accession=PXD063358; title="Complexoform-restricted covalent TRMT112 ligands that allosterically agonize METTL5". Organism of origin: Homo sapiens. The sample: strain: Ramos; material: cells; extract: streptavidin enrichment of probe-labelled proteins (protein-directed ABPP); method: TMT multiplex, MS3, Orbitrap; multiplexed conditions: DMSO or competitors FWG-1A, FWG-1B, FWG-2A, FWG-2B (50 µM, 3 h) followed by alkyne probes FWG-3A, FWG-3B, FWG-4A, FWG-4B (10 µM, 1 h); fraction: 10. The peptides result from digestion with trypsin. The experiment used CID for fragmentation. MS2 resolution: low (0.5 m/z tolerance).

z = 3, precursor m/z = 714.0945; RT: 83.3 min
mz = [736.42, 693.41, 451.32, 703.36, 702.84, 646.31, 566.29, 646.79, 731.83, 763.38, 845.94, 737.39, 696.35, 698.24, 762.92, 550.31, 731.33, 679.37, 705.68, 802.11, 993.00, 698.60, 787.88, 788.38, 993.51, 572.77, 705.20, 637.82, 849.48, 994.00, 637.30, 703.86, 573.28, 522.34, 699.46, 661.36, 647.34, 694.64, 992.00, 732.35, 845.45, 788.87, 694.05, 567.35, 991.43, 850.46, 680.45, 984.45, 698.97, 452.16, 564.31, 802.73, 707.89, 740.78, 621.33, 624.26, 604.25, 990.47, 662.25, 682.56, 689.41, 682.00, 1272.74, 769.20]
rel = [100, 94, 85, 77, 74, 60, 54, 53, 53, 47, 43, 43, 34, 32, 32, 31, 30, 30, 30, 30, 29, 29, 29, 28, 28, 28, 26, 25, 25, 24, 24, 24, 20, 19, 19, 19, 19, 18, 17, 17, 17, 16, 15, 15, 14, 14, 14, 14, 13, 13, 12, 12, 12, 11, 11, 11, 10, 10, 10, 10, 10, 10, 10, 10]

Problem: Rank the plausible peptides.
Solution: [TMTpro]-RQNIGVATFIGLDK[TMTpro] (0.99)

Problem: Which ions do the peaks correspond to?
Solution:
y1: 451.32
y1 13C: 452.16
b7²⁺: 522.34
y2: 566.29
y2 13C: 567.35
b8²⁺: 572.77
b9-H2O²⁺: 637.30
b9²⁺: 646.31
y3-H2O: 661.36
y3-H2O 13C: 662.25
y3: 679.37
y3 13C: 680.45
b10-H2O²⁺: 694.05
b10²⁺: 702.84
b3: 703.36
b11²⁺: 731.83
y4: 736.42
y4 13C: 737.39
b12²⁺: 787.88
b13²⁺: 845.94
y5: 849.48
y5 13C: 850.46